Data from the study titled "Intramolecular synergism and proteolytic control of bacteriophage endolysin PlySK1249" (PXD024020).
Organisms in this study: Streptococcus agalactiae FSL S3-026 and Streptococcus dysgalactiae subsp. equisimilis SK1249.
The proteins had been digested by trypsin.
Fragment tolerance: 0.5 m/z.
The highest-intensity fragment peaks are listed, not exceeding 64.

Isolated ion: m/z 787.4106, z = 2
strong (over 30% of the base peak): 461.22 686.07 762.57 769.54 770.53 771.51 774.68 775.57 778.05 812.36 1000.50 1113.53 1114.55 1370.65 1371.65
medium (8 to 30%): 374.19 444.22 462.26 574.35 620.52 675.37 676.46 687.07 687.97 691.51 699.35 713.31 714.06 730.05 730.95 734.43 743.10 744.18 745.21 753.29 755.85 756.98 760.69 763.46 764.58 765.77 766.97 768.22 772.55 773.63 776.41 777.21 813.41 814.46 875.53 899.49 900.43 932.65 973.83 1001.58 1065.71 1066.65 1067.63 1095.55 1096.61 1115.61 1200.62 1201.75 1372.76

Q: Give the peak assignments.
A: y4 374.19, y5 +S 461.22, y6 +L 574.35, y7 +T 675.37, y8 +S 762.57, y9 +L 875.53, b6 699.35, b7 +L 812.36, b8 +S 899.49, b9 +T 1000.50, b10 +L 1113.53, b11 +S 1200.62, b13 +GI 1370.65, y5-NH3 444.22, b10-H2O 1095.55, precursor-H2O++ 778.05, y5 isotope 462.26, y8 isotope 763.46, b7 isotope 813.41, b8 isotope 900.43, b9 isotope 1001.58, b10-H2O isotope 1096.61, b10 isotope 1114.55, b11 isotope 1201.75, b13 isotope 1371.65

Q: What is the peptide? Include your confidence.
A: QLAQEELSTLSGINA
Confidence: very high

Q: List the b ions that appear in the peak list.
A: b6, b7, b8, b9, b10, b11 and b13.